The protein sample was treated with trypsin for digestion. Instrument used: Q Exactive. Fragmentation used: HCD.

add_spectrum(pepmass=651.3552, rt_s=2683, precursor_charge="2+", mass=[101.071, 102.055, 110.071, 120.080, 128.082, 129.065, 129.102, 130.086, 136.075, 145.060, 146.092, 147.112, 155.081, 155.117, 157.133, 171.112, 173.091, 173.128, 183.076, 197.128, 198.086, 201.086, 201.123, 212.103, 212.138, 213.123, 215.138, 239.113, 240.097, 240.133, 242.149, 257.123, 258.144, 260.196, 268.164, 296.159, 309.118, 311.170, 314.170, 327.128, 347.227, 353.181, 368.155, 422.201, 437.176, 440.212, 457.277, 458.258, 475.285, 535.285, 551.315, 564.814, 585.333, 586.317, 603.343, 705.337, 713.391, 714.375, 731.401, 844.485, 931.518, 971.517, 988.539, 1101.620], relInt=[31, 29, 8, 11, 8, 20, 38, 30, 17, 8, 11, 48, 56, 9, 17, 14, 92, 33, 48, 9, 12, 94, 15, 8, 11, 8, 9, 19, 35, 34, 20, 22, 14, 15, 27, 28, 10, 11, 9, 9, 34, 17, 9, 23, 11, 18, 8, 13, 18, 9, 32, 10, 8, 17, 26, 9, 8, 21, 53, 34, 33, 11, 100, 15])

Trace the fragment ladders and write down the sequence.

Precursor: m/z 651.3552; charge: 2+; neutral mass: 1300.696 Da.

Reading from the C-terminal end, the y series starts at water plus a proton (19.018):
y1 147.112: +128.094 = K
y2 260.196: +113.084 = L/I
y3 347.227: +87.031 = S
y4 475.285: +128.058 = Q
y5 603.343: +128.058 = Q
y6 731.401: +128.058 = Q
y7 844.485: +113.084 = L/I
y8 931.518: +87.033 = S
y9 988.539: +57.021 = G
y10 1101.620: +113.081 = L/I
Difference between MH+ and the last y ion: 200.08 = tentatively A + E, order unknown

The b-ion series, read from the N-terminus, with a start of 1.007 (one proton):
b2 201.086: +200.079 = tentatively A + E, order unknown
b3 314.170: +113.084 = L/I

Combined: (200.079 Da)LGSLQQQSLK. These steps give only the mass of each gap. I and L are not distinguished.

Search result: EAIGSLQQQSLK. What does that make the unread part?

200.079 Da is EA, whose residues add up to 200.080.
Peptide mass: 1300.699 Da (calculated).

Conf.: very high
Fragment ions: 147.112 is y1, 260.196 is y2, 347.227 is y3, 475.285 is y4, 603.343 is y5, 731.401 is y6, 844.485 is y7, 931.518 is y8, 988.539 is y9, 1101.620 is y10, 551.315 is y10^2, 201.086 is b2, 314.170 is b3, 129.102 is y1-H2O, 130.086 is y1-NH3, 457.277 is y4-H2O, 458.258 is y4-NH3, 585.333 is y5-H2O, 586.317 is y5-NH3, 713.391 is y6-H2O, 714.375 is y6-NH3, 971.517 is y9-NH3, 183.076 is b2-H2O, 296.159 is b3-H2O, 353.181 is b4-H2O, 440.212 is b5-H2O, 102.055 is a1, 173.091 is a2, 145.060 is GS internal, 171.112 is IG internal, 173.128 is SL-CO internal, 201.123 is SL internal, 240.133 is IGS-H2O internal, 242.149 is LQ internal, 257.123 is QQ internal, 258.144 is IGS internal, 101.071 is immonium Q